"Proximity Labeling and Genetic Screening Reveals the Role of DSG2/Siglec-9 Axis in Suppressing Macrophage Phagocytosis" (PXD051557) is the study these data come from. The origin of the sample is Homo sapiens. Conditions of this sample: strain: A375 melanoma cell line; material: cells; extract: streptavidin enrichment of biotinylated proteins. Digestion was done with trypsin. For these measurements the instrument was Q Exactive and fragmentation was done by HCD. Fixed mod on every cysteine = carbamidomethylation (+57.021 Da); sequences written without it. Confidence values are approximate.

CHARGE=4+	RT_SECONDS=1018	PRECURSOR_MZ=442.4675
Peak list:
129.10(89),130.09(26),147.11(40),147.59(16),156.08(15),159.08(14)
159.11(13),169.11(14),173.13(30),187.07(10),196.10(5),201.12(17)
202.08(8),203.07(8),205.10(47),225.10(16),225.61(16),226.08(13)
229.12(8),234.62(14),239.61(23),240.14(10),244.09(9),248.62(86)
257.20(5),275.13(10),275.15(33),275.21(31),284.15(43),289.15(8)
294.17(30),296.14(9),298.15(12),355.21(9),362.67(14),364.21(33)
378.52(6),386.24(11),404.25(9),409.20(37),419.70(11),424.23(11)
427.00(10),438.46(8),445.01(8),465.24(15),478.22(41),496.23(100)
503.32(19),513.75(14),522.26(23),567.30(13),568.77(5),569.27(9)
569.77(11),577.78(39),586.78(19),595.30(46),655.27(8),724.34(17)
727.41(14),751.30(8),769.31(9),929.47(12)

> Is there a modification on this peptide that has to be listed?
Modifications to report: none.

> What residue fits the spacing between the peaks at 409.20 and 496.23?
A gap of 87.03 fits serine (S), residue mass 87.03.

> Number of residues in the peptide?
It contains 15 residues.

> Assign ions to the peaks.
| m/z | ion |
|---|---|
| 147.11 | y1 +K |
| 275.21 | y2 +K |
| 404.25 | y3 +E |
| 503.32 | y4 +V |
| 727.41 | y6 +SH |
| 364.21 | y6++ |
| 929.47 | y8 +SD |
| 465.24 | y8++ |
| 522.26 | y9++ +N |
| 586.78 | y10++ +E |
| 294.17 | b2 +RH |
| 147.59 | b2++ |
| 409.20 | b3 +D |
| 205.10 | b3++ |
| 496.23 | b4 +S |
| 248.62 | b4++ |
| 595.30 | b5 +V |
| 298.15 | b5++ |
| 724.34 | b6 +E |
| 362.67 | b6++ |
| 419.70 | b7++ +N |
| 129.10 | y1-H2O |
| 130.09 | y1-NH3 |
| 257.20 | y2-H2O |
| 386.24 | y3-H2O |
| 355.21 | y6-H2O++ |
| 513.75 | y9-NH3++ |
| 577.78 | y10-H2O++ |
| 196.10 | b3-H2O++ |
| 478.22 | b4-H2O |
| 239.61 | b4-H2O++ |
| 289.15 | b5-H2O++ |
| 567.30 | a5 |
| 201.12 | int(VE-CO) |
| 202.08 | int(NS) |
| 203.07 | int(DS) |
| 225.10 | int(SH) |
| 226.08 | int(EN-H2O) |
| 229.12 | int(VE) |
| 244.09 | int(EN) |

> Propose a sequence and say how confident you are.
#1 RHDSVENSDSHVEKK [99%]